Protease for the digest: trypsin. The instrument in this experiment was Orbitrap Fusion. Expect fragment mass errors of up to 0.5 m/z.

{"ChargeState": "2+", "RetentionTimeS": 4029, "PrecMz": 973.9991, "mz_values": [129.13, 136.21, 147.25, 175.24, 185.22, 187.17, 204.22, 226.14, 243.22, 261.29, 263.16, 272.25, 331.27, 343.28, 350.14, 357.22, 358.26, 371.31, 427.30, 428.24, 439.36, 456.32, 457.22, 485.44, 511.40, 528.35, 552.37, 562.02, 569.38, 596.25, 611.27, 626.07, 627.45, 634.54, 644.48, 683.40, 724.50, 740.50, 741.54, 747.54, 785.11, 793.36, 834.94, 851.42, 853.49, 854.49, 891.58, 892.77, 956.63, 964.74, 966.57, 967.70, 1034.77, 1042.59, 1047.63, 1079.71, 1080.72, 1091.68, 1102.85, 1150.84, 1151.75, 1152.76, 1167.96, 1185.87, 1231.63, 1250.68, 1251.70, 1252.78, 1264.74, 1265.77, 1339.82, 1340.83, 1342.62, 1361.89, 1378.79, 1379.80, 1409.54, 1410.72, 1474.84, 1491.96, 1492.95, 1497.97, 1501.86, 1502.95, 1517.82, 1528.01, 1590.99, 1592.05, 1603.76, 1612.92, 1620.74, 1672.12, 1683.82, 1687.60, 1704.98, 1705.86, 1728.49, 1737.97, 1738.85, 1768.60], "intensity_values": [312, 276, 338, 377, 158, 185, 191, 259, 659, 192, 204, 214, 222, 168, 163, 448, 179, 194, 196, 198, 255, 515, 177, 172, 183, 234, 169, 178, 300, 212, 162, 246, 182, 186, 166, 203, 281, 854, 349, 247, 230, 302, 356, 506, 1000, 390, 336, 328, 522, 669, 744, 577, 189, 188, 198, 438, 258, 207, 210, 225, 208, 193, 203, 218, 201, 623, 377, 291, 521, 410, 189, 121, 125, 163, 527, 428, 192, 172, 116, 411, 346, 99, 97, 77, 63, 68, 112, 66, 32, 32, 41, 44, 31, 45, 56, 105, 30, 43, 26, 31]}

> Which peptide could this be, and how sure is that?
NQNVLNGQLLLGNC[+57.0215]YAR
How sure: very high, 99%

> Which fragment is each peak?
| m/z | ion |
|---|---|
| 175.24 | y1 |
| 853.49 | y7 |
| 966.57 | y8 |
| 1079.71 | y9 |
| 1264.74 | y11 |
| 1378.79 | y12 |
| 1491.96 | y13 |
| 1590.99 | y14 |
| 1704.98 | y15 |
| 243.22 | b2 |
| 357.22 | b3 |
| 456.32 | b4 |
| 1474.84 | y13-NH3 |
| 226.14 | b2-NH3 |
| 439.36 | b4-NH3 |
| 552.37 | b5-NH3 |
| 1683.82 | b15-H2O |
| 428.24 | a4 |
| 569.38 | y4 or b5 |
| 683.40 | y5 or b6 |
| 740.50 | b7 or y6 |
| 964.74 | precursor-H2O++ |
| 136.21 | Imm-Y |
| 457.22 | b4 isotope |
| 854.49 | y7 isotope |
| 967.70 | y8 isotope |
| 1080.72 | y9 isotope |
| 1265.77 | y11 isotope |
| 1379.80 | y12 isotope |
| 1492.95 | y13 isotope |
| 1592.05 | y14 isotope |

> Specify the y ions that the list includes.
y1, y7, y8, y9, y11, y12, y13, y14 and y15.

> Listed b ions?
b2, b3 and b4.